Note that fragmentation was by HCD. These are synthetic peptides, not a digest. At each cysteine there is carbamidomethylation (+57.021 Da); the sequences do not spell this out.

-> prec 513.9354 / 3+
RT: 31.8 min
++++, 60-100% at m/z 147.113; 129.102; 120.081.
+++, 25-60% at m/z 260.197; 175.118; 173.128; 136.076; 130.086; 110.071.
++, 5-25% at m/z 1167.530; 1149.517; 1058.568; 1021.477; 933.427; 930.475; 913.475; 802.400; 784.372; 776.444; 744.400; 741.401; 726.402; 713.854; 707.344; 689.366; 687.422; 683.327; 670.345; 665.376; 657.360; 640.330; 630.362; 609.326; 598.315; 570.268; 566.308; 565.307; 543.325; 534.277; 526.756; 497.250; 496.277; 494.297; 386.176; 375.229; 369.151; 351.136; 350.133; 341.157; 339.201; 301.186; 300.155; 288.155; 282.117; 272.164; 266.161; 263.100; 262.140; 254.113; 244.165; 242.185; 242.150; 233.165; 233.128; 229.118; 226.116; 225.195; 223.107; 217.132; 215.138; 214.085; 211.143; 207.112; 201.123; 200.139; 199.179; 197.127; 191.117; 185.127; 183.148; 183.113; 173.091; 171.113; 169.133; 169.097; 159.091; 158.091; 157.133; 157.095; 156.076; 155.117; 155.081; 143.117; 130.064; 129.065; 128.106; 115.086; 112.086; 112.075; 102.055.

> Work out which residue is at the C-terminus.
That is lysine (K).

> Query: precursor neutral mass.
It comes to 1538.784 Da, via (m/z − 1.00728) × 3.

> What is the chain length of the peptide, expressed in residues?
13 amino acid residues.

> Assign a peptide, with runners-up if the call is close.
LSGSHKWSYSFIK
Match probability: 99%
Runners-up: n/a

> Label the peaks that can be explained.
ion	m/z
y1-H2O	129.102
y1	147.113
imm. F	120.081
imm. H	110.071
imm. Y	136.076
y1-NH3	130.086
a2	173.128
y2	260.197
y7	930.475
y12++	713.854
y6	744.400
b2	201.123
y8	1058.568
int. SGSH	369.151
imm. W	159.091
y5	657.360
y11++	670.345
y2-H2O	242.185
y9++	598.315
b2-H2O	183.113
y5-NH3	640.330
y4	494.297

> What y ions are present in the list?
y1, y2, y4, y5, y6, y7, y8, y9, y11 and y12.